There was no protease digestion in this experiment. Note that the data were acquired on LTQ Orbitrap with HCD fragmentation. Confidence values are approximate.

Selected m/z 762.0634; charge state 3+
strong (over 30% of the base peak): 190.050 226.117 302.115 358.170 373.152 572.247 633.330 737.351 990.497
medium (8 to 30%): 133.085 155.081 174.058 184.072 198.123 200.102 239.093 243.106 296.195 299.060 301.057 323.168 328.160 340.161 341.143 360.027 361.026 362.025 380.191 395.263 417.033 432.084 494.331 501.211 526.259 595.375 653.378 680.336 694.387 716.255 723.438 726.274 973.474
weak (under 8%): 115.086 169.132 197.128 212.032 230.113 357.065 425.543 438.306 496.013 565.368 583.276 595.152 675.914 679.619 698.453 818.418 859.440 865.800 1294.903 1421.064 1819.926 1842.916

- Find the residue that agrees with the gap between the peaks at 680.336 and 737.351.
  Difference 57.015, in line with glycine (G) (residue mass 57.021).

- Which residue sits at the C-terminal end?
  Asparagine [N].

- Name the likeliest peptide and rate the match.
  (ac)-MQAQAPVVVVTQPGVGPGPAPQN
Match confidence: high, 99%

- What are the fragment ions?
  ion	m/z
y(3)	358.17
y(5)	526.26
y(6)	583.28
y(7)	680.34
y(8)	737.35
y(11)	990.50
b(1)	174.06
b(2)	302.12
b(3)	373.15
b(4)	501.21
b(5)	572.25
y(2)-H2O	243.11
y(3)-H2O	340.16
y(3)-NH3	341.14
y(11)-NH3	973.47
internal PG	155.08
internal PV-CO	169.13
internal PV	197.13
internal QP-CO	198.12
internal QA	200.10
internal QP	226.12
internal TQ	230.11
internal PVV	296.20
internal PGPA	323.17
internal QAQ	328.16
internal PVVV	395.26
internal PVVVV	494.33
internal PVVVVT	595.38